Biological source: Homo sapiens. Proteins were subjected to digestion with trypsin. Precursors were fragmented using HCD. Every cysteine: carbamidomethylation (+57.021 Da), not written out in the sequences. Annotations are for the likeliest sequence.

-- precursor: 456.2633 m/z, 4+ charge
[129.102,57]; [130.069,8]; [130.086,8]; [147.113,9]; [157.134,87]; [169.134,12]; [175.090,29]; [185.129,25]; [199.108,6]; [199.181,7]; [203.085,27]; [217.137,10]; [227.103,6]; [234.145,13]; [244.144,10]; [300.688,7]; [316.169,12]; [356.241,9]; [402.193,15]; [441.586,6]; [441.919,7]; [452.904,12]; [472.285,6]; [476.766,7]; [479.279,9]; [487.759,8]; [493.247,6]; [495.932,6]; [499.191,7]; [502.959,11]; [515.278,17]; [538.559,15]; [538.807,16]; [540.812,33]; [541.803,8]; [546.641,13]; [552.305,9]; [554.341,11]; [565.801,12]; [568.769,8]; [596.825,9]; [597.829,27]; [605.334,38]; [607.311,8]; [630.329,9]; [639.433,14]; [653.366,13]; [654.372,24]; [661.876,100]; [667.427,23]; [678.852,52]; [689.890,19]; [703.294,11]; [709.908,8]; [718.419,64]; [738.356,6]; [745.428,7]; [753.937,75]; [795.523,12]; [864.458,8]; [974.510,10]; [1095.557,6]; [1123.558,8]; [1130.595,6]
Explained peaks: y1 at 147.113, y7(2+) at 472.285, y8(2+) at 540.812, y9(2+) at 605.334, y10(2+) at 661.876, y10(3+) at 441.586, y11(2+) at 718.419, y11(3+) at 479.279, y12(2+) at 753.937, y12(3+) at 502.959, y13(3+) at 546.641, b2 at 185.129, b3 at 316.169, y1-H2O at 129.102, y1-NH3 at 130.086, y9-NH3(2+) at 596.825, y10-NH3(2+) at 653.366, y11-NH3(2+) at 709.908, y12-NH3(2+) at 745.428, a2 at 157.134, internal MA-CO at 175.090, internal MA at 203.085, y10(3+)+i at 441.919
Top candidate: ALMAILEHSHRIRFK
Conf.: 0.99
Formula: C82H136N26O19S
Monoisotopic mass: 1821.0196 Da
Error: +2.5 ppm
Bonds covered: 8 of 14
Protein: General transcription factor II-I repeat domain-containing protein 1 (GTF2IRD1, Q9UHL9)
Observed mass: 1821.024 Da